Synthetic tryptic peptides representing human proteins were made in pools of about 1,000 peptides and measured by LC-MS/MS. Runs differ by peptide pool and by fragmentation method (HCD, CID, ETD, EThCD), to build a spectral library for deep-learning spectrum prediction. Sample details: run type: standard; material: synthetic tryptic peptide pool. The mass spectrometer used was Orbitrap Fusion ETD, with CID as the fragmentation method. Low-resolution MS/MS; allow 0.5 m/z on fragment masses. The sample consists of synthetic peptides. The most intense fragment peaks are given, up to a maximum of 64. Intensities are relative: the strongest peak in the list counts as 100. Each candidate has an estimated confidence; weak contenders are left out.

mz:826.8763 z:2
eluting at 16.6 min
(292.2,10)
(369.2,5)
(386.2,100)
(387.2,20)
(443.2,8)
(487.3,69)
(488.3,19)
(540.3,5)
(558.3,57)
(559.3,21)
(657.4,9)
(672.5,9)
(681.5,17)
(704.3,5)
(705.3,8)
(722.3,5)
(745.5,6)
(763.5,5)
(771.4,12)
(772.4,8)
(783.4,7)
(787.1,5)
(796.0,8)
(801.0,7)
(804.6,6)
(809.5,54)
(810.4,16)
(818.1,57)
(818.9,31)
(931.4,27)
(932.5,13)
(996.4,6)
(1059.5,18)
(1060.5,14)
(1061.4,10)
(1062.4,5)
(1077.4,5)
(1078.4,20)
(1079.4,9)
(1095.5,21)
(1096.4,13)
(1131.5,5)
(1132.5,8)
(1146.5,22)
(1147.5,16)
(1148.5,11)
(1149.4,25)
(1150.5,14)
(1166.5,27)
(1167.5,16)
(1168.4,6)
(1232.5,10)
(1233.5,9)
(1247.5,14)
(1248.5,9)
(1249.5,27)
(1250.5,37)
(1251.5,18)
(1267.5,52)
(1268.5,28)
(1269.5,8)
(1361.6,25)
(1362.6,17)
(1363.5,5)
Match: YQNTSQC(+57.02)NVATPNR 0.99
Modifications: carbamidomethylation on C7 | Calculated monoisotopic mass: 1651.7373 Da | Precursor mass error: +0.5 ppm
Assignments:
(292.2,10) "b2"
(369.2,5) "y3-NH3"
(386.2,100) "y3"
(387.2,20) "y3 13C"
(443.2,8) "?"
(487.3,69) "y4"
(488.3,19) "y4 13C"
(540.3,5) "y5-H2O"
(558.3,57) "y5"
(559.3,21) "y5 13C"
(657.4,9) "y6"
(672.5,9) "?"
(681.5,17) "y12 2+"
(704.3,5) "b6-H2O"
(705.3,8) "b6-NH3"
(722.3,5) "b6"
(745.5,6) "y13 2+"
(763.5,5) "?"
(771.4,12) "y7"
(772.4,8) "?"
(783.4,7) "?"
(787.1,5) "?"
(796.0,8) "?"
(801.0,7) "?"
(804.6,6) "?"
(809.5,54) "?"
(810.4,16) "?"
(818.1,57) "p-H2O 2+"
(818.9,31) "?"
(931.4,27) "y8"
(932.5,13) "y8 13C"
(996.4,6) "b8"
(1059.5,18) "y9"
(1060.5,14) "y9 13C"
(1061.4,10) "?"
(1062.4,5) "?"
(1077.4,5) "b9-H2O"
(1078.4,20) "b9-NH3"
(1079.4,9) "b9-NH3 13C"
(1095.5,21) "b9"
(1096.4,13) "b9 13C"
(1131.5,5) "?"
(1132.5,8) "?"
(1146.5,22) "y10"
(1147.5,16) "y10 13C"
(1148.5,11) "?"
(1149.4,25) "b10-NH3"
(1150.5,14) "b10-NH3 13C"
(1166.5,27) "b10"
(1167.5,16) "b10 13C"
(1168.4,6) "?"
(1232.5,10) "?"
(1233.5,9) "?"
(1247.5,14) "y11"
(1248.5,9) "y11 13C"
(1249.5,27) "b11-H2O"
(1250.5,37) "b11-NH3"
(1251.5,18) "b11-NH3 13C"
(1267.5,52) "b11"
(1268.5,28) "b11 13C"
(1269.5,8) "?"
(1361.6,25) "y12"
(1362.6,17) "y12 13C"
(1363.5,5) "?"